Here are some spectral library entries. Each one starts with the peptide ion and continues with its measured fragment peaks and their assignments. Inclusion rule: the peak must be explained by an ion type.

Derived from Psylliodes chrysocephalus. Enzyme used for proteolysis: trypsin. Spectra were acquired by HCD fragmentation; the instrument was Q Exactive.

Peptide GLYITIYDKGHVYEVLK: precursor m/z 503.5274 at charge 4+
143.118[100.0] a2
147.113[27.2] y1
171.112[16.6] b2
260.197[15.4] y2
536.811[15.6] y9^2+
594.329[9.8] y10^2+
594.829[11.7] y10^2+ iso1
651.369[13.6] y5
675.856[55.8] y11^2+
732.395[25.0] y12^2+
762.392[40.5] b13^2+
782.923[64.6] y13^2+
944.521[14.5] y8
Estimated probability: 99%

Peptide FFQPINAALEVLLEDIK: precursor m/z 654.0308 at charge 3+
147.113[32.7] y1
183.150[28.0] internal-PI-CO
185.129[7.9] internal-AL
186.088[29.7] internal-NA
199.180[9.8] internal-LL-CO
211.144[8.6] internal-PI
215.139[23.4] internal-LE-CO
227.177[8.6] internal-LL
228.135[48.8] internal-IN
243.134[35.9] internal-LE
260.197[39.0] y2
267.149[40.8] a2
295.145[12.9] b2
299.172[13.7] internal-INA
325.188[12.7] internal-PIN
342.204[9.9] internal-LEV
358.162[24.9] internal-LED
375.222[26.2] y3
396.224[23.6] internal-PINA
413.240[10.7] internal-ALEV
423.204[29.9] b3
467.261[11.9] internal-PINAA
471.244[29.0] internal-LLED
504.268[53.0] y4
520.257[8.2] b4
617.352[81.2] y5
730.436[100.0] y6
747.387[12.5] b6
818.418[40.1] b7
829.510[63.7] y7
871.455[9.4] b8-H2O
872.429[12.3] b8-NH3
889.452[39.8] b8
958.549[53.2] y8
1071.625[32.1] y9
1131.572[9.5] b10
Estimated probability: 99%